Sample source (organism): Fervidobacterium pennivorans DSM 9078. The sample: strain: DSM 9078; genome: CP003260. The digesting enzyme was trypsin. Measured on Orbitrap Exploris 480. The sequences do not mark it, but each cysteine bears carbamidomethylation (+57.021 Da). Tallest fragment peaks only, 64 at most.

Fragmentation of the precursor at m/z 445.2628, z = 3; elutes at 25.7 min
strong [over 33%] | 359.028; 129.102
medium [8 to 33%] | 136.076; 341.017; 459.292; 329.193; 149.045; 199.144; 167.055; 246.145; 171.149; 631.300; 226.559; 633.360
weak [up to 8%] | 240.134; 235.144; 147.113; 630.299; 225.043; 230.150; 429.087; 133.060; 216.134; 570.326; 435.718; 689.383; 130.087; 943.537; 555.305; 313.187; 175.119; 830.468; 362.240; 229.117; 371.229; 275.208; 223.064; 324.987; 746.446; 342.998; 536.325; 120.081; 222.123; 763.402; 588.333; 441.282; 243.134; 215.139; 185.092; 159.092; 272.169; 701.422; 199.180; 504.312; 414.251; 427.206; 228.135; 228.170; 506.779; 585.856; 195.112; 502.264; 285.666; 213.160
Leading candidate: YVKIEIEPSKK (99%)
Formula: C62H104N14O18; Backbone bonds with an ion: 10 of 10; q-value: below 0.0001; Source protein: Galactokinase (Ferpe_0844, H9UBR7); Position in protein: 36-46; Order taken from the database: none
Peak annotations:
147.113: y1
275.208: y2
362.240: y3
459.292: y4
230.150: y4 2+
588.333: y5
701.422: y6
830.468: y7
943.537: y8
536.325: y9 2+
585.856: y10 2+
504.312: b4
633.360: b5
746.446: b6
129.102: y1-H2O
130.087: y1-NH3
441.282: y4-H2O
570.326: y5-H2O
285.666: y5-H2O 2+
235.144: a2
313.187: PSK internal
371.229: KIE internal
136.076: Imm-Y